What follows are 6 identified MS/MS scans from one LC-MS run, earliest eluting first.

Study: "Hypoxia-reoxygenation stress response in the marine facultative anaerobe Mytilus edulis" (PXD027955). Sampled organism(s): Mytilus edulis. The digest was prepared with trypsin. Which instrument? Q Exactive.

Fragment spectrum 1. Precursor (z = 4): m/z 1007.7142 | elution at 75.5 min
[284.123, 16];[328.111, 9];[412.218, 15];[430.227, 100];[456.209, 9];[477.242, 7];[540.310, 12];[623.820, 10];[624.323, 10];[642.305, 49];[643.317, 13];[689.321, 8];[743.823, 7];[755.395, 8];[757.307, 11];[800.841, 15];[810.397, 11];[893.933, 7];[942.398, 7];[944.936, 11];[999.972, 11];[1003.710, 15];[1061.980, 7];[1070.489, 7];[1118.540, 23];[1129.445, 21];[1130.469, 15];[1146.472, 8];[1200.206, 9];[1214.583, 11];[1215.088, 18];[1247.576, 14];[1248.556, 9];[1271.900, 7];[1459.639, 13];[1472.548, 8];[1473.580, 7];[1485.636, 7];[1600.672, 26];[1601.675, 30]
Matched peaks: y4 430.227, y6 +PD 642.305, y7 +I 755.395, y10 +PEH 1118.540, y11^2 +K 623.820, y16^2 944.936, y21^2 1214.583, b4 456.209, b6 +WD 757.307, b9 +ENE 1129.445, b12 +KID 1485.636, b13 +D 1600.672, b13^2 800.841, b16^2 +PAD 942.398, b18^2 +KK 1070.489, b30^3 1200.206, y4-H2O 412.218, y17-H2O^2 999.972, b18-NH3^2 1061.980, int DPA 284.123, int PDD 328.111, int PEHI 477.242, int PADKK 540.310, int PEHIPD 689.321, y11^2 M+1 624.323, y21^2 M+1 1215.088, b13 M+1 1601.675
Suggested sequence: KPDDWDENEKIDDPADKKPEDWDKPEHIPDPDAK
Chance of being right: 90%
Other possibilities: none
Elemental formula: C176H259N45O64; Matched intensity: 78%

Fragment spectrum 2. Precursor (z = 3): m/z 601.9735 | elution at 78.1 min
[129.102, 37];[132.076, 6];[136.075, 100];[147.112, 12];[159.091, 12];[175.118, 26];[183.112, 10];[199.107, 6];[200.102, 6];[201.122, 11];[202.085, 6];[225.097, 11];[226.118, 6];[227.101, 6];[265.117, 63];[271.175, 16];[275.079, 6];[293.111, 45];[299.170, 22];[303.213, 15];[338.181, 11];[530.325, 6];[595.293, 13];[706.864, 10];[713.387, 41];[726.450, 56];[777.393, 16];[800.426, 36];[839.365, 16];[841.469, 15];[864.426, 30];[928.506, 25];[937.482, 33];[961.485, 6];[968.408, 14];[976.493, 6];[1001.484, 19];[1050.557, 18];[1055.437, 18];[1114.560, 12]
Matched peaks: y1 +R 175.118, y7 777.393, y8 +S 864.426, y9 +H 1001.484, y10 +L 1114.560, y14^2 706.864, b2 +YE 293.111, y7-CH4SO 713.387, y8-CH4SO 800.426, y9-CH4SO 937.482, y10-CH4SO 1050.557, a2 265.117, int GAA 200.102, int HS 225.097, int VGAA 299.170, int LHS 338.181, Imm-Y 136.075
Suggested sequence: YEVGAAVLHSPLTSGM(+15.99)R
Chance of being right: 90%
Other possibilities: none
Elemental formula: C78H126N22O25S; Matched intensity: 61%

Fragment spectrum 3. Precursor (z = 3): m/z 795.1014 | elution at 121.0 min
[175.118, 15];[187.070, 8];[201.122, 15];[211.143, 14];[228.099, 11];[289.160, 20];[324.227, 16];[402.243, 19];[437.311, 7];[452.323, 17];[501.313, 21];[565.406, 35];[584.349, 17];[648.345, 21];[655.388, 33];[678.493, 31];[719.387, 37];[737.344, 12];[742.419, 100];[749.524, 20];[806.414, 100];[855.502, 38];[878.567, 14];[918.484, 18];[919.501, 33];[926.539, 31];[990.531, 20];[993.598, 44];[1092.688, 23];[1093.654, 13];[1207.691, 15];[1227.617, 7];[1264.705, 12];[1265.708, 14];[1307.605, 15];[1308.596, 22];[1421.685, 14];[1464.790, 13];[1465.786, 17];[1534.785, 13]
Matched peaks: y1 +R 175.118, y2 +N 289.160, y3 +L 402.243, y4 +V 501.313, y5 +M(+15.99) 648.345, y6 +A 719.387, y7 +S 806.414, y8 +L 919.501, y9 +A 990.531, b4 452.323, b5 +I 565.406, b6 +I 678.493, b7 +A 749.524, b8 +E 878.567, b9 +D 993.598, b11 +VD 1207.691, b12 +G 1264.705, b14 +EA 1464.790, y5-CH4SO 584.349, y6-CH4SO 655.388, y7-CH4SO 742.419, y8-CH4SO 855.502, y9-CH4SO 926.539, int GE 187.070, int LS 201.122, int PL 211.143, int PLL 324.227, int PLLI 437.311, b12 M+1 1265.708, b14 M+1 1465.786
Suggested sequence: KPLLIIAEDVDGEALSAM(+15.99)VLNR
Chance of being right: 99%
Other possibilities: none
Elemental formula: C104H179N27O34S; Matched intensity: 84%

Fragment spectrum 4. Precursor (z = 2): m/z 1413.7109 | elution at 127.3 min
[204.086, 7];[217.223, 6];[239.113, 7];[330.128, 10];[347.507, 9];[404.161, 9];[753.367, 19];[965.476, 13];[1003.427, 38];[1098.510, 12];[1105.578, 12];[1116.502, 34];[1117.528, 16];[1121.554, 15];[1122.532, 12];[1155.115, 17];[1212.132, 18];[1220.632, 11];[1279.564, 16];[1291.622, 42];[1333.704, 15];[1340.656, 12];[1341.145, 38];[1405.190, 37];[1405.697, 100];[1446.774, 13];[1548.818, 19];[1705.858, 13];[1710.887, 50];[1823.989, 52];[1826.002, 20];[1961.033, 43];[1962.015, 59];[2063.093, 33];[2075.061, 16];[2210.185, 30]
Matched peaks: y6 753.367, y8 +PD 965.476, y9 +R 1121.554, y10 +V 1220.632, y11 +I 1333.704, y12 +L 1446.774, y14 +YT 1710.887, y15 +L 1823.989, y16 +H 1961.033, y20^2 1212.132, b3 +C(+57.02)KD 404.161, b8 1003.427, b9 +L 1116.502, b10 +Y 1279.564, b14 1705.858, b22^2 1340.656, b9-H2O 1098.510, precursor-NH3^2 1405.190, int TH 239.113, int DDV 330.128, precursor-NH3^2 M+1 1405.697
Suggested sequence: C(+57.02)KDDVFTHLYTLIVRPDNTYEVK
Chance of being right: 99%
Other possibilities: none
Elemental formula: C127H196N32O39S; Matched intensity: 61%

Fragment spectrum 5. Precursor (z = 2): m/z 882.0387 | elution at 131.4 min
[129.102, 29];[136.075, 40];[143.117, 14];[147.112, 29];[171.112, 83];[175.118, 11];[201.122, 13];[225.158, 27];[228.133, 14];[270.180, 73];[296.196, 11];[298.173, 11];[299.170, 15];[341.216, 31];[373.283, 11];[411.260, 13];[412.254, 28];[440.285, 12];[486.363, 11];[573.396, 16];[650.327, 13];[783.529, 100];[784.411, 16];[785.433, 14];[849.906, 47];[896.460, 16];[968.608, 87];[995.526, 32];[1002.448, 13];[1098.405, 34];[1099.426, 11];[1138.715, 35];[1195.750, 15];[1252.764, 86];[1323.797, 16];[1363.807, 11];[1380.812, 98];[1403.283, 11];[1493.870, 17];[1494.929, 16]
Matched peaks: y1 +K 147.112, y3 +LL 373.283, y4 +L 486.363, y5 +S 573.396, y7 +PL 783.529, y9 +GQ 968.608, y11 +GI 1138.715, y12 +G 1195.750, y13 +G 1252.764, y14 +A 1323.797, y15 +G 1380.812, b2 +VA 171.112, b3 +V 270.180, b5 +LG 440.285, y1-H2O 129.102, a2 143.117, int LS 201.122, int GGI 228.133, int PLS 298.173, int IGQ 299.170, int AVLG 341.216, int PLSL 411.260
Suggested sequence: VAVLGAGGGIGQPLSLLLK
Chance of being right: 99%
Other possibilities: none
Elemental formula: C81H143N21O22; Matched intensity: 69%

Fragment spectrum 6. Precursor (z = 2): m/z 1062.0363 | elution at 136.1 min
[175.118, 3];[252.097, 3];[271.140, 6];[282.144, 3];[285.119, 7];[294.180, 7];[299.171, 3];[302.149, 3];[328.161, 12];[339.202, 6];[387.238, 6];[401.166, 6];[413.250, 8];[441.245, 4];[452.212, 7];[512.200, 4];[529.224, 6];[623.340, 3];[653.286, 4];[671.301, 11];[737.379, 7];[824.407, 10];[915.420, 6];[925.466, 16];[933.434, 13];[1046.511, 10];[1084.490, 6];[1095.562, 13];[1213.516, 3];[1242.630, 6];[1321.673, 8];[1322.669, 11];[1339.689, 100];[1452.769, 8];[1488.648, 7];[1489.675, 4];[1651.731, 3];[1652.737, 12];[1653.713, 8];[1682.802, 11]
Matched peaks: y2 +FK 294.180, y5 +TDI 623.340, y6 +N 737.379, y7 +S 824.407, y8 +T 925.466, y10 +GI 1095.562, y11 +F 1242.630, y12 +P 1339.689, y13 +I 1452.769, y15 +DD 1682.802, b3 +AAQ 271.140, b4 +G 328.161, b5 +I 441.245, b7 +DD 671.301, y12-H2O 1321.673, y12-NH3 1322.669, b7-H2O 653.286, a5 413.250, int QGI 299.171, int PFG 302.149, int GIDD 401.166
Suggested sequence: AAQGIDDIPFGITSNTDIFK
Chance of being right: 99%
Other possibilities: none
Elemental formula: C95H147N23O32; Matched intensity: 69%